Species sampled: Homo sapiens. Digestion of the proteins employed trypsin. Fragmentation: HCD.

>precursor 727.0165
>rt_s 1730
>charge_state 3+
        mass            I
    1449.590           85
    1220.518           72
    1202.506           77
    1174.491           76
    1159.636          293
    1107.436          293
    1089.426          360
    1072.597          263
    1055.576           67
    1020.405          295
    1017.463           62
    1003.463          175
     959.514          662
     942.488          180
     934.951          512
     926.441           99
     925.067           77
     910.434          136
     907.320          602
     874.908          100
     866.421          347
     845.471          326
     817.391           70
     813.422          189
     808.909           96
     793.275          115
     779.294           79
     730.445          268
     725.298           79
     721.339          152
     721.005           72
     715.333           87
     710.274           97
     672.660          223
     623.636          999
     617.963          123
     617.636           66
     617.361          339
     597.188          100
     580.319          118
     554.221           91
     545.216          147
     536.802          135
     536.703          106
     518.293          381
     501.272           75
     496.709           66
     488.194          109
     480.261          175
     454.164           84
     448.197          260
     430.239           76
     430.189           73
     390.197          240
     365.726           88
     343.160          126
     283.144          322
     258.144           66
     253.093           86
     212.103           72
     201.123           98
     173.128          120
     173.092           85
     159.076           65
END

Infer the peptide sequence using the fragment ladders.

The precursor appears at m/z 727.0165 with charge 3+; its neutral mass is 2178.028 Da.

From the C-terminus, the y series, with water plus one proton (19.018) as its origin:
y? 390.197: +371.179 = unidentified residues
y? 518.293: +128.096 = K
y? 617.361: +99.068 = V
y? 730.445: +113.084 = L/I
y? 845.471: +115.026 = D
y? 959.514: +114.043 = N
y? 1072.597: +113.083 = L/I
y? 1159.636: +87.039 = S
How far from the last y ion to MH+? 1019.40 = unidentified residues

b series, read from the N-terminus, beginning at a proton (1.007):
b? 448.197: +447.190 = unidentified residues
b? 793.275: +345.078 = unidentified residues
b? 907.320: +114.045 = N
b? 1020.405: +113.085 = L/I
b? 1107.436: +87.031 = S
b? 1220.518: +113.082 = L/I
b? 1449.590: +229.072 = a gap (could be D + N, in either order)

The steps fix <447.190><345.078>NLSLNDLVK<371.179>, where a mass stands for residues that they leave open. L = Leu or Ile.

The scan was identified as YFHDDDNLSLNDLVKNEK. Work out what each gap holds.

YFH accounts for the 447.190 gap (calc. 447.191).
DDD accounts for the 345.078 gap (calc. 345.081).
NEK accounts for the 371.179 gap (calc. 371.180).
Whole peptide: calculated 2178.023 Da, measured 2178.028.

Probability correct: 99%
Peak labels: 390.197 y3 +NEK, 518.293 y4 +K, 617.361 y5 +V, 730.445 y6 +L, 365.726 y6^2, 845.471 y7 +D, 959.514 y8 +N, 480.261 y8^2, 1072.597 y9 +L, 536.802 y9^2, 1159.636 y10 +S, 580.319 y10^2, 808.909 y14^2, 866.421 y15^2 +D, 934.951 y16^2 +H, 623.636 y16^3, 672.660 y17^3 +F, 448.197 b3 +YFH, 793.275 b6 +DDD, 907.320 b7 +N, 454.164 b7^2, 1020.405 b8 +L, 1107.436 b9 +S, 554.221 b9^2, 1220.518 b10 +L, 1449.590 b12 +ND, 725.298 b12^2, 258.144 y2-18, 942.488 y8-17, 1055.576 y9-17, 926.441 y16-17^2, 430.189 b3-18, 545.216 b4-18, 1089.426 b9-18, 1202.506 b10-18, 283.144 a2, 721.005 precursor-18^3, 721.339 precursor-17^3, 173.128 internal LS-28, 201.123 internal LS, 253.093 internal HD, 343.160 internal DNL